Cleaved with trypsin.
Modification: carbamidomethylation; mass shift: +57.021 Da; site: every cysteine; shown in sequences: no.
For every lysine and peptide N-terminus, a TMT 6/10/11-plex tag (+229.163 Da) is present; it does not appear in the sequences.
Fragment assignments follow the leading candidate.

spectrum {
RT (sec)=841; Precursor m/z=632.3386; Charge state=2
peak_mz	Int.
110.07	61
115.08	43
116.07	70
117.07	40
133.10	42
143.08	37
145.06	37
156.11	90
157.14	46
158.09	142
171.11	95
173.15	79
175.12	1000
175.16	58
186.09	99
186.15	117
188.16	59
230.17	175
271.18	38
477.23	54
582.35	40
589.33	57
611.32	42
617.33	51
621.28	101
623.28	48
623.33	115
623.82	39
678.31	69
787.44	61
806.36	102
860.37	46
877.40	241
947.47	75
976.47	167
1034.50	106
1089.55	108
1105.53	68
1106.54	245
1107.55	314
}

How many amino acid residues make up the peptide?
Peptide length = 10 residues.

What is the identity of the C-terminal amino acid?
R, arginine.

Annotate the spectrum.
175.12 [y1], 787.44 [y8], 947.47 [y9], 477.23 [b2], 621.28 [b4], 678.31 [b5], 806.36 [b6], 877.40 [b7], 976.47 [b8], 1089.55 [b9], 158.09 [y1-17], 271.18 [y2-17], 860.37 [b7-17], 623.33 [prec-18^2+], 623.82 [prec-17^2+], 117.07 [internal GS-28], 145.06 [internal GS], 186.09 [internal GQ], 230.17 [tag ion]

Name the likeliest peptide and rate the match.
SCGSGQAVLR [99%]

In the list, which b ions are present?
b2, b4, b5, b6, b7, b8 and b9.

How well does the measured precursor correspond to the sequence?
Error in ppm: +1.8 (calculated m/z 632.3375).

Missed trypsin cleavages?
None.